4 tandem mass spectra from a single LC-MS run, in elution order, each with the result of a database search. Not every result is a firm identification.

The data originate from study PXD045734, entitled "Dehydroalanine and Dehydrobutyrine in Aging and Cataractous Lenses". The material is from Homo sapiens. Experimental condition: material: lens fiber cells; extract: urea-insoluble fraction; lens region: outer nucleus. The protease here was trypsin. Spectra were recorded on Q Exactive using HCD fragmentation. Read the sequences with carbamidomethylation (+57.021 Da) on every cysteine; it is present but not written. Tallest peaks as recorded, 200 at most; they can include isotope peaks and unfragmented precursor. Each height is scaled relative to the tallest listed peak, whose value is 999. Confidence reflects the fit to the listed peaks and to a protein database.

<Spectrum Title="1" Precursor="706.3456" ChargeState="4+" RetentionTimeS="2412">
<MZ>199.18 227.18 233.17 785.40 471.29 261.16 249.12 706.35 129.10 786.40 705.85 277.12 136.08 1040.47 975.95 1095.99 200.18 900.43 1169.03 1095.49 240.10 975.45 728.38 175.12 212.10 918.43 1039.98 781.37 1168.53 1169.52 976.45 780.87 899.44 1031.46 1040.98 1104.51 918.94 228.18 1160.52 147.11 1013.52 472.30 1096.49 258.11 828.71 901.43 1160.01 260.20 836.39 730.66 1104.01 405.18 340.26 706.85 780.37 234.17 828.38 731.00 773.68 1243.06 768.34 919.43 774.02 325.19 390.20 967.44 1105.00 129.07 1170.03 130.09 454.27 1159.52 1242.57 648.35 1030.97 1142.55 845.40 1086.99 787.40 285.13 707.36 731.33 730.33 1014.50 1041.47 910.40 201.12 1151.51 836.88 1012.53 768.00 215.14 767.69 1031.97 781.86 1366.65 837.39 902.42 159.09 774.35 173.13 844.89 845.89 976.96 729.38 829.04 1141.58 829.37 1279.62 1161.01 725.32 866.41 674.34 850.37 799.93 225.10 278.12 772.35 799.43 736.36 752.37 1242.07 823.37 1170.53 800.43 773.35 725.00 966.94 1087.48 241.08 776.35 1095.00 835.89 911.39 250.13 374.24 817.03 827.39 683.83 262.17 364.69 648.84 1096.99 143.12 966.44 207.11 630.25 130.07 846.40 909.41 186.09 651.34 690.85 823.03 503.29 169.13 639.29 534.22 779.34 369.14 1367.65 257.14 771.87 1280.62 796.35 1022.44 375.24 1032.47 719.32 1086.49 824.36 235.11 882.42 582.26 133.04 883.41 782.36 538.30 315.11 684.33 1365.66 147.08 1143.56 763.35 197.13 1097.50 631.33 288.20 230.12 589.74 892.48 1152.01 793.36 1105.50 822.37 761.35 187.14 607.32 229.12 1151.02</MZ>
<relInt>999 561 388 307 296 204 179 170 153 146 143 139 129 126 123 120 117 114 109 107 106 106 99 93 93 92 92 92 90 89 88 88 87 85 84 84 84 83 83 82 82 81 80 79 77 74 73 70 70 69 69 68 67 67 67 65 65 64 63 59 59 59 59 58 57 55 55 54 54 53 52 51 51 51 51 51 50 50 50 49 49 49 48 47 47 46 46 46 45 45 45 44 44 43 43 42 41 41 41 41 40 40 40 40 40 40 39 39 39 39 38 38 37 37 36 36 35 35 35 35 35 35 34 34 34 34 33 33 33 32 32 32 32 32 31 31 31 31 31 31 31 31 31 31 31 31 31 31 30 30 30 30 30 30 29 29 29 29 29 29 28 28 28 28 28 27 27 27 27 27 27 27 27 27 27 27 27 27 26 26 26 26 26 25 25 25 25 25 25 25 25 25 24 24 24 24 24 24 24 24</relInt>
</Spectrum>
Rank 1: IIIFEQENFQGHSHELN[Deamidated]GPCPNLK
Probability: 0.95
Alternatives: nothing close
Molecular formula: C125H188N34O39S; Theoretical neutral mass: 2821.3494 Da; Precursor error: +1.4 ppm; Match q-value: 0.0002; Residues the ladder does not order: none
Peak assignments: y1 147.11 | y2 260.20 | y3 374.24 | y4 471.29 | y5 631.33 | y6 728.38 | y6(2+) 364.69 | y7 785.40 | y8 900.43 | y9 1013.52 | y10 1142.55 | y11 1279.62 | y12 1366.65 | y12(2+) 683.83 | y13(2+) 752.37 | y14(2+) 780.87 | y15(2+) 844.89 | y16(2+) 918.43 | y17(2+) 975.45 | y18(2+) 1039.98 | y19(2+) 1104.01 | y20(2+) 1168.53 | y20(3+) 779.34 | y21(2+) 1242.07 | y21(3+) 828.38 | b2 227.18 | b3 340.26 | y1-18 129.10 | y1-17 130.09 | y4-17 454.27 | y8-17 883.41 | y14-18(2+) 771.87 | y14-17(2+) 772.35 | y15-18(2+) 835.89 | y15-17(2+) 836.39 | y17-18(2+) 966.44 | y18-18(2+) 1030.97 | y18-17(2+) 1031.46 | y19-18(2+) 1095.00 | y19-17(2+) 1095.49 | y20-18(2+) 1159.52 | a2 199.18 | precursor(4+) 706.35 | internal LN[Deamidated]-28 201.12 | internal PN 212.10 | internal HS 225.10 | internal LN[Deamidated] 229.12 | internal EQ-28 230.12 | internal IF-28 233.17 | internal EQ-18 240.10 | internal FE-28 249.12 | internal EQ 258.11 | internal IF 261.16 | internal FE 277.12 | internal GPC 315.11 | internal PNL 325.19 | internal IFE 390.20 | internal FEQ 405.18 | internal FEQE 534.22 | C(cam) immonium 133.04 | a2+i 200.18 | b2+i 228.18 | internal IF-28+i 234.17 | internal FE-28+i 250.13 | internal IF+i 262.17 | internal FE+i 278.12 | y4+i 472.30 | y12(2+)+i 684.33 | y6+i 729.38 | y14(2+)+i 781.37 | y14(2+)+2i 781.86 | y14(2+)+3i 782.36 | y7+i 786.40 | y7+2i 787.40 | y21(3+)+i 828.71 | y21(3+)+2i 829.04 | y21(3+)+3i 829.37 | y15(2+)+i 845.40 | y15(2+)+2i 845.89 | y15(2+)+3i 846.40 | y8+i 901.43 | y16(2+)+i 918.94 | y17-18(2+)+i 966.94 | y17-18(2+)+2i 967.44 | y17(2+)+i 975.95 | y17(2+)+2i 976.45 | y17(2+)+3i 976.96 | y18-17(2+)+i 1031.97 | y18-17(2+)+2i 1032.47 | y18(2+)+i 1040.47 | y18(2+)+2i 1040.98 | y19-17(2+)+i 1095.99 | y19-17(2+)+2i 1096.49 | y19-17(2+)+3i 1096.99 | y19(2+)+i 1104.51 | y19(2+)+2i 1105.00 | y19(2+)+3i 1105.50 | y10+i 1143.56 | y20-18(2+)+i 1160.01 | y20-18(2+)+2i 1160.52 | y20-18(2+)+3i 1161.01 | y20(2+)+i 1169.03 | y20(2+)+2i 1169.52 | y20(2+)+3i 1170.03 | y21(2+)+i 1242.57 | y21(2+)+2i 1243.06 | y11+i 1280.62 | y12+i 1367.65

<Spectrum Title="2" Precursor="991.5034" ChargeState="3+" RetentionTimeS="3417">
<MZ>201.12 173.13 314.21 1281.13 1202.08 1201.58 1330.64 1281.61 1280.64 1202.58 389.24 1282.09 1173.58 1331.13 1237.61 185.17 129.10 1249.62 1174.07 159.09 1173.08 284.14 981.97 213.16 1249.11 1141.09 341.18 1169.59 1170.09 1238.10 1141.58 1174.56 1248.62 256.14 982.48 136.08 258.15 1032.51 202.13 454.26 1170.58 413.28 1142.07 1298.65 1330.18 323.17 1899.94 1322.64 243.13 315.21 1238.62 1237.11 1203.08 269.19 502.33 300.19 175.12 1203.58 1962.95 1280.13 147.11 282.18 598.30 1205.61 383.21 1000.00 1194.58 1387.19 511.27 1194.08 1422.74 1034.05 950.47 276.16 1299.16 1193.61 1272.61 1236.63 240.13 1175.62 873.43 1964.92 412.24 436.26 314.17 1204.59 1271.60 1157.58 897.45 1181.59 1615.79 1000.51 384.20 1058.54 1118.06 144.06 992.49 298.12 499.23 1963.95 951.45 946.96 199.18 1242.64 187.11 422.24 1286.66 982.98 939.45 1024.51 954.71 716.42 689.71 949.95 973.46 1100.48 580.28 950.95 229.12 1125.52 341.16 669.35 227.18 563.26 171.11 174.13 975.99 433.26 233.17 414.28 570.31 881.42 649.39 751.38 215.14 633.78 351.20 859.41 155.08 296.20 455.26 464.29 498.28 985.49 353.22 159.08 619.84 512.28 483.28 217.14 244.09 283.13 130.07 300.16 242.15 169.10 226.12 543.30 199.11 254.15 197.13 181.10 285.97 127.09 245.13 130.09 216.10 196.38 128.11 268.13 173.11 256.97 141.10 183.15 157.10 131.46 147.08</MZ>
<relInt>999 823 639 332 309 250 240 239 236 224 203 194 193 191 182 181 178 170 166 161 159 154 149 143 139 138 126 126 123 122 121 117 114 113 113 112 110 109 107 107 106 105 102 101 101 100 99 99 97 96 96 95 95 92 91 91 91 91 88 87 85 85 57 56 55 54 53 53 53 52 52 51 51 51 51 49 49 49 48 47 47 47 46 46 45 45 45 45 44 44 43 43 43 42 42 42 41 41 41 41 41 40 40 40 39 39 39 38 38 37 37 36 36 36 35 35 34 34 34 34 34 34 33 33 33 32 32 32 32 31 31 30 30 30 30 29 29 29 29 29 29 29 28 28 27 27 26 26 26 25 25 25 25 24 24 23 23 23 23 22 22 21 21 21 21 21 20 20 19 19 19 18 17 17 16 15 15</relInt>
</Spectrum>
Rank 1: SIIVSAGPWVAFEQ[Deamidated]SNFRGEM[Oxidation]FILEK
Probability: 0.50
Alternatives: SIIVSAGPWVAFEQSN[Deamidated]FRGEM[Oxidation]FILEK [0.40]
The site of the modification is ambiguous.
Peak assignments for the leading candidate: y1 147.11 | y2 276.16 | y3 389.24 | y4 502.33 | y5 649.39 | y13 1615.79 | y16 1962.95 | y16(2+) 981.97 | y19(2+) 1173.08 | y20(2+) 1201.58 | y21(2+) 1237.11 | y22(2+) 1280.64 | b2 201.12 | b3 314.21 | b4 413.28 | b19(2+) 1024.51 | y1-18 129.10 | y1-17 130.09 | y2-18 258.15 | y12-64 1422.74 | y16-17(2+) 973.46 | y20-64(2+) 1169.59 | y22-64(2+) 1248.62 | y22-18(2+) 1271.60 | b3-18 296.20 | a2 173.13 | precursor-18(3+) 985.49 | internal GP-28 127.09 | internal GP 155.08 | internal VS-18 169.10 | internal VA 171.11 | internal IV-28 185.17 | internal VS 187.11 | internal II-28 199.18 | internal IV 213.16 | internal LE-28 215.14 | internal SAG 216.10 | internal AGP 226.12 | internal II 227.18 | internal LE 243.13 | internal PW-28 256.14 | internal IVS-18 282.18 | internal PW 284.14 | internal IVS 300.19 | internal PWV 383.21 | W immonium 159.09 | a2+i 174.13 | b2+i 202.13 | b3+i 315.21 | b4+i 414.28 | y16(2+)+i 982.48 | y16(2+)+2i 982.98 | y20-64(2+)+i 1170.09 | y19(2+)+i 1173.58 | y19(2+)+2i 1174.07 | y20(2+)+i 1202.08 | y20(2+)+2i 1202.58 | y20(2+)+3i 1203.08 | y21(2+)+i 1237.61 | y22-64(2+)+i 1249.11 | y22-64(2+)+2i 1249.62 | y22(2+)+i 1281.13 | y16+i 1963.95

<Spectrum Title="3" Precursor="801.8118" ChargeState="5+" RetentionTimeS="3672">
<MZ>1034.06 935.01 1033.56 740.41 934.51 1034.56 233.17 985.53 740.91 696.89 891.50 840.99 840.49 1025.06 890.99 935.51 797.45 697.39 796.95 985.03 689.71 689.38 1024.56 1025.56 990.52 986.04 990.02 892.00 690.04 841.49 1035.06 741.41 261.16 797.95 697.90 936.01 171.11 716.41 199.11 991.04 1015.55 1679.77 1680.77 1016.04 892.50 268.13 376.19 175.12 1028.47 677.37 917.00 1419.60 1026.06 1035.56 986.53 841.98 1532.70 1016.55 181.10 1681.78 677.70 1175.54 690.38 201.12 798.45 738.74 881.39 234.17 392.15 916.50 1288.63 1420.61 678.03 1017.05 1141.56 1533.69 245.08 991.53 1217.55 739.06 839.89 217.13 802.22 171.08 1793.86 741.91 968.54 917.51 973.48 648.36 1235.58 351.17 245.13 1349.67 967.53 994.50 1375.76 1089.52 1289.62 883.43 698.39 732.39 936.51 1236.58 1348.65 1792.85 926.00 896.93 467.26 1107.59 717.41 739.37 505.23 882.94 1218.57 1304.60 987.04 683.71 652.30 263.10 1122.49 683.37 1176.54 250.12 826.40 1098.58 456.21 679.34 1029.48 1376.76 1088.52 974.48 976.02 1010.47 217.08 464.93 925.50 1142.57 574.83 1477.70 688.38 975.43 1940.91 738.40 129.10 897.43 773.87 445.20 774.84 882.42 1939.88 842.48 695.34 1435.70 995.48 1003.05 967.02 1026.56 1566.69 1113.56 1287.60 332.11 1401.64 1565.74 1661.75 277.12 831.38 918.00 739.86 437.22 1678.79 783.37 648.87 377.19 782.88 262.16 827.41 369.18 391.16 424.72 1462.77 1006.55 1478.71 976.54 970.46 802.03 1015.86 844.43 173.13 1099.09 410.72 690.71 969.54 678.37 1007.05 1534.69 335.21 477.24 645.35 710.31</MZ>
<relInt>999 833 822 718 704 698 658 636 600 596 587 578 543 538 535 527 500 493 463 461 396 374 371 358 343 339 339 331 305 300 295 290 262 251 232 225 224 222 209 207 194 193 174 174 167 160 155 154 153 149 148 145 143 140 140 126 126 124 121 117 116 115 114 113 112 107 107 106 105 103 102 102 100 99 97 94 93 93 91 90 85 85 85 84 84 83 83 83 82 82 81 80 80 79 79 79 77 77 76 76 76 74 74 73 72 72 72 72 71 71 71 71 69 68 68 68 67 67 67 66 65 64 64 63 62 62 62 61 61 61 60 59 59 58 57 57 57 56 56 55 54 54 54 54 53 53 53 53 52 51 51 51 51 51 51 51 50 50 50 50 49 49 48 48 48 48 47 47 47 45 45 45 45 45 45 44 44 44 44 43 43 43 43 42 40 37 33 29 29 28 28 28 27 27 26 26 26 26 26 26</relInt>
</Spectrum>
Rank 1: LFDQ[Deamidated]FFGEHLLESDLFPTSTSLSPFYLRPPSFLR
Probability: 0.98
Alternatives: nothing close
Molecular formula: C191H274N42O53; Theoretical neutral mass: 4004.0036 Da; Precursor error: +4.7 ppm; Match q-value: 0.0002; Residues the ladder does not order: L1-F2, F6-H9, S13-D14, T20-S21, Y26-R28, P29-L33
Peak assignments: y1 175.12 | y6 716.41 | y9(2+) 574.83 | y10(2+) 648.36 | y11(2+) 696.89 | y11(3+) 464.93 | y12(2+) 740.41 | y13(2+) 796.95 | y15(2+) 890.99 | y16(2+) 934.51 | y17(2+) 985.03 | y18(2+) 1033.56 | y18(3+) 689.38 | y19(3+) 738.40 | b2 261.16 | b3 376.19 | b4 505.23 | b5 652.30 | b9 1122.49 | b10 1235.58 | b11 1348.65 | b12 1477.70 | b14 1679.77 | b15 1792.85 | b15(2+) 896.93 | b16(2+) 970.46 | y11-17 1375.76 | y11-17(2+) 688.38 | y16-18(2+) 925.50 | y16-17(2+) 926.00 | y18-18(2+) 1024.56 | y18-17(2+) 1025.06 | y19-17(2+) 1098.58 | b13-18(2+) 773.87 | b14-18 1661.75 | b14-18(2+) 831.38 | b17-17(2+) 1010.47 | a2 233.17 | a4 477.24 | internal PT-28 171.11 | internal SL-28 173.13 | internal PT-18 181.10 | internal PT 199.11 | internal SL 201.12 | internal ES 217.08 | internal FP-28 217.13 | internal DQ[Deamidated] 245.08 | internal FP 245.13 | internal FD 263.10 | internal Q[Deamidated]F 277.12 | internal ESD 332.11 | internal FDQ[Deamidated] 392.15 | internal GEHL 437.22 | internal LESD 445.20 | a2+i 234.17 | b2+i 262.16 | b3+i 377.19 | y10(2+)+i 648.87 | y18(3+)+i 689.71 | y18(3+)+2i 690.04 | y18(3+)+3i 690.38 | y11(2+)+i 697.39 | y11(2+)+2i 697.90 | y6+i 717.41 | y19(3+)+i 738.74 | y19(3+)+2i 739.06 | y12(2+)+i 740.91 | y12(2+)+2i 741.41 | y12(2+)+3i 741.91 | y13(2+)+i 797.45 | y13(2+)+2i 797.95 | y15(2+)+i 891.50 | y15(2+)+2i 892.00 | y15(2+)+3i 892.50 | b15(2+)+i 897.43 | y16(2+)+i 935.01 | y16(2+)+2i 935.51 | y16(2+)+3i 936.01 | y17(2+)+i 985.53 | y17(2+)+2i 986.04 | y17(2+)+3i 986.53 | y18-17(2+)+i 1025.56 | y18-17(2+)+2i 1026.06 | y18-17(2+)+3i 1026.56 | y18(2+)+i 1034.06 | y18(2+)+2i 1034.56 | y18(2+)+3i 1035.06 | y19-17(2+)+i 1099.09 | b10+i 1236.58 | b11+i 1349.67 | y11-17+i 1376.76 | b12+i 1478.71 | b14+i 1680.77 | b14+2i 1681.78 | b15+i 1793.86

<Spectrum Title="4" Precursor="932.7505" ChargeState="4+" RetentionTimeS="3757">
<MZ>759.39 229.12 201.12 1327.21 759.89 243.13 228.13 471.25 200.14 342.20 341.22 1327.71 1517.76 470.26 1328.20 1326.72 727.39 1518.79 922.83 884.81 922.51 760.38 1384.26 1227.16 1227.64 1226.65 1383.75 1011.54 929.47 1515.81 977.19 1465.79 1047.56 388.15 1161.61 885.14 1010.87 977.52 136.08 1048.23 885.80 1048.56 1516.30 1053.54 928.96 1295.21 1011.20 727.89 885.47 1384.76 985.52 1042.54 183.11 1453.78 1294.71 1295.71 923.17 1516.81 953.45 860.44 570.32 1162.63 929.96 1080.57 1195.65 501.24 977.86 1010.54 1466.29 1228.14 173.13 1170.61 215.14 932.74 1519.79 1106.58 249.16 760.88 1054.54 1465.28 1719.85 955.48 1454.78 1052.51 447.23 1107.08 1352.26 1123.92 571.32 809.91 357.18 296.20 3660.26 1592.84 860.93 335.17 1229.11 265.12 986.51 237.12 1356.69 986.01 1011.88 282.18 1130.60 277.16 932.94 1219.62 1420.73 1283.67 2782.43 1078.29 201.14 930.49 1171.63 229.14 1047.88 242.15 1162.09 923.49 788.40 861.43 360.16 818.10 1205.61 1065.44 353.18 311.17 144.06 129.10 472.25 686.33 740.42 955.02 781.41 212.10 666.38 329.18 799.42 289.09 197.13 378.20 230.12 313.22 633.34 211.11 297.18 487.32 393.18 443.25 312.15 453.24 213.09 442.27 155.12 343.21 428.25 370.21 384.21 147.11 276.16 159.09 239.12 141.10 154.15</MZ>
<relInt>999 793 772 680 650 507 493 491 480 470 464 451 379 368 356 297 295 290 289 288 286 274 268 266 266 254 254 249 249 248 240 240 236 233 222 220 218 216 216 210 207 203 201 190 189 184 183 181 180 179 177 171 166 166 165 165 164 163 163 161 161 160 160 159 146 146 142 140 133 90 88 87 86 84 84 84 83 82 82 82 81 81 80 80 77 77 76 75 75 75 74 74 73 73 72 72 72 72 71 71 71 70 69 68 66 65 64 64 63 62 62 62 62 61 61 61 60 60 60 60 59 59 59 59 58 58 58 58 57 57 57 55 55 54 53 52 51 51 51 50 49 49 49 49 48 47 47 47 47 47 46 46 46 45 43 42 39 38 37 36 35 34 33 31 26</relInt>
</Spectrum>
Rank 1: N[Deamidated]LLEVQTYISILQQ[Deamidated]IIHTTPPASIVTSGM[Oxidation]REEK
Probability: 0.40
Alternatives: NLLEVQTYISILQQ[Deamidated]IIHTTPPASIVTSGM[Oxidation]REEK isolated at M+1 [0.35]; N[Deamidated]LLEVQTYISILQ[Deamidated]QIIHTTPPASIVTSGM[Oxidation]REEK [0.05]; another sequence or form [0.20]
Peak assignments for the leading candidate: y1 147.11 | y2 276.16 | y8 953.45 | y9 1052.51 | y13 1420.73 | y14 1517.76 | y14(2+) 759.39 | y15(2+) 809.91 | y16 1719.85 | y16(2+) 860.44 | y17(2+) 928.96 | y18(2+) 985.52 | y20(2+) 1106.58 | y21(2+) 1170.61 | y23(2+) 1283.67 | y24(2+) 1327.21 | y25(2+) 1383.75 | y25(3+) 922.83 | y26(2+) 1465.28 | y26(3+) 977.19 | y27(2+) 1515.81 | y28(3+) 1053.54 | b2 229.12 | b3 342.20 | b4 471.25 | b5 570.32 | b7 799.42 | y1-18 129.10 | y7-64 788.40 | y14-64(2+) 727.39 | y21-18(2+) 1161.61 | y21-17(2+) 1162.09 | y24-64(2+) 1295.21 | b2-18 211.11 | b4-18 453.24 | b7-18 781.41 | a2 201.12 | a4 443.25 | precursor(4+) 932.74 | internal VQ-28 200.14 | internal QT-18 212.10 | internal LE-28 215.14 | internal VQ 228.13 | internal QT 230.12 | internal TY-28 237.12 | internal HT 239.12 | internal LQ 242.15 | internal LE 243.13 | internal YI-28 249.16 | internal TY 265.12 | internal YI 277.16 | internal VQT-18 311.17 | internal VQT 329.18 | internal PPAS 353.18 | internal EVQ 357.18 | internal TYI 378.20 | internal QTY 393.18 | internal LEVQ 470.26 | Y immonium 136.08 | internal VQ-28+i 201.14 | internal VQ+i 229.14 | b3+i 343.21 | b4+i 472.25 | b5+i 571.32 | y14-64(2+)+i 727.89 | y14(2+)+i 759.89 | y16(2+)+i 860.93 | y16(2+)+2i 861.43 | y17(2+)+i 929.47 | y17(2+)+2i 929.96 | y26(3+)+i 977.52 | y26(3+)+2i 977.86 | y20(2+)+i 1107.08 | y24-64(2+)+i 1295.71 | y24(2+)+i 1327.71 | y24(2+)+2i 1328.20 | y25(2+)+i 1384.26 | y25(2+)+2i 1384.76 | y27(2+)+i 1516.30 | y27(2+)+2i 1516.81